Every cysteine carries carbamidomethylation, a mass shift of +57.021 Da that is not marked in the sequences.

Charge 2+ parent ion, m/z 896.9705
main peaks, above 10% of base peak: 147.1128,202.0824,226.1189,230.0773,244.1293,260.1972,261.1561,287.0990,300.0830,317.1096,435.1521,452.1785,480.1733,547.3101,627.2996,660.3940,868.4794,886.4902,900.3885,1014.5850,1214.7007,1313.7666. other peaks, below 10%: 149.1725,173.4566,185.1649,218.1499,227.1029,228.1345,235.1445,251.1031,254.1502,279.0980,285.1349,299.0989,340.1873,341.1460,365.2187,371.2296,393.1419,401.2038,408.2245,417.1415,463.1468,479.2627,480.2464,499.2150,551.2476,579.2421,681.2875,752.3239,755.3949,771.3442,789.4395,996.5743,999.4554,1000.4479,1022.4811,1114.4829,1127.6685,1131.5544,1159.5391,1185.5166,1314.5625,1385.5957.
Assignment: SNDYVSIKPEIGTELK
Probability correct: 99%
PTMs: none
Monoisotopic mass: 1791.9254 Da
Mass error: +0.6 ppm
Share of listed intensity explained: 65%
Cleavages seen: 12 of 15
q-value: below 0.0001
From protein: Autotransporter beta-domain protein (HMPREF0397_0697, D5RBW2)
Precursor neutral mass: 1791.926 Da
Order not fixed by the main ion series: S1-N2, G12-E14
Annotated peaks: 147.1128 is y1, 202.0824 is b2, 227.1029 is internal-PE, 251.1031 is internal-DY-CO, 260.1972 is y2, 279.0980 is internal-DY, 299.0989 is b3-H2O, 300.0830 is b3-NH3, 317.1096 is b3, 340.1873 is internal-PEI, 371.2296 is y3-H2O, 393.1419 is internal-NDY, 401.2038 is internal-EIGT, 452.1785 is a4, 463.1468 is b4-NH3, 480.1733 is b4, 547.3101 is y5, 551.2476 is a5, 579.2421 is b5, 627.2996 is internal-PEIGTE, 660.3940 is y6, 789.4395 is y7, 868.4794 is y8-H2O, 886.4902 is y8, 996.5743 is y9-H2O, 1014.5850 is y9, 1127.6685 is y10, 1214.7007 is y11, 1313.7666 is y12
Likely interfering peptide: DNGVTFHEVDAEAFNK [z=2] - 230.0773 is b2, 261.1561 is y2, 287.0990 is b3, 408.2245 is y3, 479.2627 is y4, 771.3442 is b7, 900.3885 is b8, 999.4554 is b9, 1022.4811 is y9, 1114.4829 is b10, 1159.5391 is y10, 1185.5166 is b11, 1314.5625 is b12, 1385.5957 is b13

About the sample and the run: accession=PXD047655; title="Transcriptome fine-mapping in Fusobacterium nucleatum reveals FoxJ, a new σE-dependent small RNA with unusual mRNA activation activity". Sample origin: Fusobacterium nucleatum subsp. nucleatum ATCC 23726. Proteins were digested with trypsin. For these measurements the instrument was Orbitrap Fusion and fragmentation was done by HCD.